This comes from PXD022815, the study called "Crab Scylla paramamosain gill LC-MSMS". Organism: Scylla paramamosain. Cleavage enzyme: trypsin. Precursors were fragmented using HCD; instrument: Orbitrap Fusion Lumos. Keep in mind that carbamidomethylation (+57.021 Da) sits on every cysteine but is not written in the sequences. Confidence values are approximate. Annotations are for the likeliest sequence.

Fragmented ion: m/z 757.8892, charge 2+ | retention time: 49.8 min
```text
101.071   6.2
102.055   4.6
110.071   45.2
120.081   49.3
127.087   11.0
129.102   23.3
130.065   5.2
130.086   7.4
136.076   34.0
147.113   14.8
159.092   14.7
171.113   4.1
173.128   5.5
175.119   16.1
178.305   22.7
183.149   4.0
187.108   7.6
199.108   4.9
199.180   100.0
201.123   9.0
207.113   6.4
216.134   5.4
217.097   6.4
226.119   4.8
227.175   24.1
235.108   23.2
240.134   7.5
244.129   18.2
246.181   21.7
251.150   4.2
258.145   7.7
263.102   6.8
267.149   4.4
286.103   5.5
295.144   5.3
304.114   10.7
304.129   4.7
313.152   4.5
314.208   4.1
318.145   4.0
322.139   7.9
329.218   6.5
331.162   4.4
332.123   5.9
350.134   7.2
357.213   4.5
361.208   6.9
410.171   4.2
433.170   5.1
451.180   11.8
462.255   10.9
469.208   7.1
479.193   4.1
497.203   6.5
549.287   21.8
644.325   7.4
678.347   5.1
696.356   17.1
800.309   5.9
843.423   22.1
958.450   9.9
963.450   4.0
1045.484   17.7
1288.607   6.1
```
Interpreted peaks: 120.081 = Imm-F, 129.102 = y1-H2O, 130.086 = y1-NH3, 147.113 = y1, 173.128 = int IS-CO, 187.108 = int VS, 199.180 = a2, 201.123 = int IS, 207.113 = int FS-CO, 217.097 = int FS-H2O, 226.119 = int SGV-H2O, 227.175 = b2, 235.108 = int FS, 240.134 = int ISG-H2O, 244.129 = int SGV, 246.181 = y2, 258.145 = int ISG, 263.102 = int N(deam)F, 267.149 = int FF-CO, 286.103 = int STD-H2O, 295.144 = int FF, 304.114 = int STD, 314.208 = b3, 331.162 = int SGVS, 332.123 = int SN(deam)F-H2O, 350.134 = int SN(deam)F, 357.213 = int ISGV, 361.208 = y3, 410.171 = int N(deam)FF, 451.180 = int FSTD, 462.255 = y4, 497.203 = int SN(deam)FF, 549.287 = y5, 678.347 = y6-H2O, 696.356 = y6, 843.423 = y7, 958.450 = y8, 1045.484 = y9, 1288.607 = y12
Peptide: IISGVSN(deam)FFSTDVK
Estimated confidence: 99%
Other possibilities: none found
Modifications: deamidation on N7
Chemical formula: C69H107N15O23
Monoisotopic mass: 1513.7664 Da
Share of listed intensity explained: 69%
Taxon: Scylla paramamosain
Neutral mass: 1513.764 Da
Stretches of unproven order: G4-V5